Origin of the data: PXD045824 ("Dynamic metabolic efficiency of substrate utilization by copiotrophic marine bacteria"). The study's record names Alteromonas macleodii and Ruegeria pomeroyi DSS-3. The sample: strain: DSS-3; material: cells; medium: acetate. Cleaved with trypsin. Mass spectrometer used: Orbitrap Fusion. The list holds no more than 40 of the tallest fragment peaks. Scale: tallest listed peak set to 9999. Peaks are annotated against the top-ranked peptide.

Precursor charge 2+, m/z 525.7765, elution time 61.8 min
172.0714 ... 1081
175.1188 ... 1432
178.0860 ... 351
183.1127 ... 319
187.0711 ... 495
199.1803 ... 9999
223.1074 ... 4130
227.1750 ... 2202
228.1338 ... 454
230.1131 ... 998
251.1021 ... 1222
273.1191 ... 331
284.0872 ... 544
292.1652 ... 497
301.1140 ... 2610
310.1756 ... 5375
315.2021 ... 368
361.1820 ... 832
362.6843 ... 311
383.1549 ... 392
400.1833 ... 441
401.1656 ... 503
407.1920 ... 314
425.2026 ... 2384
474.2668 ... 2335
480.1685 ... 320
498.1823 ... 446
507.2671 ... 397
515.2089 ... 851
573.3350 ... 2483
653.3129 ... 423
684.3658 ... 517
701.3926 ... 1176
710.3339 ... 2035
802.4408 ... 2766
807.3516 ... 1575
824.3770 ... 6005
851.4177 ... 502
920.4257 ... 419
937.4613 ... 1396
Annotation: 172.0714 internal-NG | 187.0711 internal-GE | 199.1803 a2 | 227.1750 b2 | 228.1338 internal-LN | 292.1652 y2-H2O | 301.1140 internal-NGE | 310.1756 y2 | 400.1833 internal-NGEV | 401.1656 internal-GEVD | 407.1920 y3-H2O | 425.2026 y3 | 653.3129 y5 | 710.3339 y6 | 807.3516 y7-NH3 | 824.3770 y7 | 920.4257 y8-NH3 | 937.4613 y8
Best match: LLNGEVDYK (0.99)
Mods: none | Formula: C47H75N11O16 | Theoretical neutral mass: 1049.5393 Da | Precursor error: -0.8 ppm | Explained intensity: 62% | Cleavages seen: 6 of 8 | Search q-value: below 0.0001 | Protein: Oligopeptide ABC transporter, periplasmic oligopeptide-binding protein (SPO0706, Q5LVJ5) | Observed mass: 1049.538 Da | Residues the ladder does not order: E5-V6, Y8-K9
Looks chimeric with: SYTQVLADR, 2+, precursor 526.77. Ions: 175.1188 y1 | 251.1021 b2 | 361.1820 y3 | 474.2668 y4 | 573.3350 y5 | 701.3926 y6 | 802.4408 y7